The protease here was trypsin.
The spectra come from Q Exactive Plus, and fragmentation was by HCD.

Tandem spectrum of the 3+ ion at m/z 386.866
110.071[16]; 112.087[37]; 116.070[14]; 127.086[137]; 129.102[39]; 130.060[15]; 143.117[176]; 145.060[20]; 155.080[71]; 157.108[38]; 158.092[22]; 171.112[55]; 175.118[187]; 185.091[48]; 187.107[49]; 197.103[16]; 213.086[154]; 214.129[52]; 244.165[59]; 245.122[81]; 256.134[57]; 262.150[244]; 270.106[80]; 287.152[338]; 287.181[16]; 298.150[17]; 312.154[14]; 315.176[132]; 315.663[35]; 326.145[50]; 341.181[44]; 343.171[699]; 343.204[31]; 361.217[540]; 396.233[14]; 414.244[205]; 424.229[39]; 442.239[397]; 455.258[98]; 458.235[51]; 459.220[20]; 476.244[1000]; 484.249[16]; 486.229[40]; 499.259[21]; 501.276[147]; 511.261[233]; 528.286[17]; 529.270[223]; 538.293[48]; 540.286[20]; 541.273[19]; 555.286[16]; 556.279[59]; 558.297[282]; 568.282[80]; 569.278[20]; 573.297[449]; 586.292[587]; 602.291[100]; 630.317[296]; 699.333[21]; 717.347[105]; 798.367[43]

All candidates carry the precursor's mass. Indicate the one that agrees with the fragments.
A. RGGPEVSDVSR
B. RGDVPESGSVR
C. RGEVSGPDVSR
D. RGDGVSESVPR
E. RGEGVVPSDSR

C = RGEVSGPDVSR. b and y ions matched in the spectrum: 6 for A, 4 for B, 15 for C, 2 for D and 5 for E.

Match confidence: confident, 99%
Peaks accounted for:
112.087	immonium R-NH3
127.086	internal GP-CO
145.060	internal SG
155.080	internal GP
157.108	y1-H2O+
158.092	y1-NH3+
175.118	y1+
185.091	internal PD-CO
187.107	internal VS
197.103	b2-NH3+
213.086	internal PD
214.129	b2+
245.122	y2-NH3+
256.134	b5-H2O++
262.150	y2+
270.106	internal GPD
287.152	y5++
312.154	internal PDV
315.176	a3+
315.663	y6++
326.145	b3-NH3+
341.181	internal VSGP
343.171	b3+
343.204	y3-H2O+
361.217	y3+
414.244	a4+
424.229	b4-H2O+
442.239	b4+
458.235	y4-H2O+
459.220	y4-NH3+
476.244	y4+
501.276	a5+
511.261	b5-H2O+
529.270	b5+
555.286	y5-H2O+
558.297	a6+
568.282	b6-H2O+
573.297	y5+
586.292	b6+
630.317	y6+
699.333	y7-H2O+
717.347	y7+
798.367	b8+